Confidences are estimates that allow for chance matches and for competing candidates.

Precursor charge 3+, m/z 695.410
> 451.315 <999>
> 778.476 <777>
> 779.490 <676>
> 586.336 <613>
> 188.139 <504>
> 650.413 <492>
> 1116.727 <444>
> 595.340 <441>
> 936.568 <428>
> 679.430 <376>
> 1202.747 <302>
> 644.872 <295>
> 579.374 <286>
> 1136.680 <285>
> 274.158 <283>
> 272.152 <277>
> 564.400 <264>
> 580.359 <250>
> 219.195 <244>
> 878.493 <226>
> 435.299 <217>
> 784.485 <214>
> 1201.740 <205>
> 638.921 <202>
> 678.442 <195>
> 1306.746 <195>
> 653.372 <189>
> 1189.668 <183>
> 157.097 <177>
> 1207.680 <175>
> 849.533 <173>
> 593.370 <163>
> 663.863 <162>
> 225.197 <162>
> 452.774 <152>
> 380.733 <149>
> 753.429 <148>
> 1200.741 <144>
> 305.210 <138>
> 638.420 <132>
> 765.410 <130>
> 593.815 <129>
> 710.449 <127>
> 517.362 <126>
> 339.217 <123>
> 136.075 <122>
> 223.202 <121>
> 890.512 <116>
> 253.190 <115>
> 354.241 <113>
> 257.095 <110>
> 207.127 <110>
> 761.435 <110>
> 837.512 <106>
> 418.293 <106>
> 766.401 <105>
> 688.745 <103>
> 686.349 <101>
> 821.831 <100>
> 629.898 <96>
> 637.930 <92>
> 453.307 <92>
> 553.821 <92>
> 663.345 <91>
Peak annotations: 451.32: y1 +K[iTRAQ8plex], 579.37: y2 +Q, 650.41: y3 +A, 778.48: y4 +Q, 653.37: y9²⁺, 678.44: b3 +[iTRAQ8plex]-FLL, 779.49: b4 +T, 1207.68: b8, 1306.75: b9 +V, 761.44: y4-NH3, 1189.67: b8-H2O, 305.21: cleaved tag
Best candidate: [iTRAQ8plex]-FLLTPETTVQAQK[iTRAQ8plex] 98%
Theoretical neutral mass: 2083.2139 Da; Cleavages seen: 7 of 12; Protein: tRNA-guanine(15) transglycosylase-like domain-containing protein (PTTT1_LOCUS3558, A0A8J9SDY9); Protein positions: 275-287; Organism: Phaeodactylum tricornutum; Observed mass: 2083.208 Da; Stretches of unproven order: F1-L3, P5-T8

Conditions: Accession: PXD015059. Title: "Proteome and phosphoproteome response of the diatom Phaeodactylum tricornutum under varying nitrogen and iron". The specimen is from Phaeodactylum tricornutum. The sample: material: cells. Proteins were cut into peptides with trypsin. The data come from LTQ Orbitrap Velos.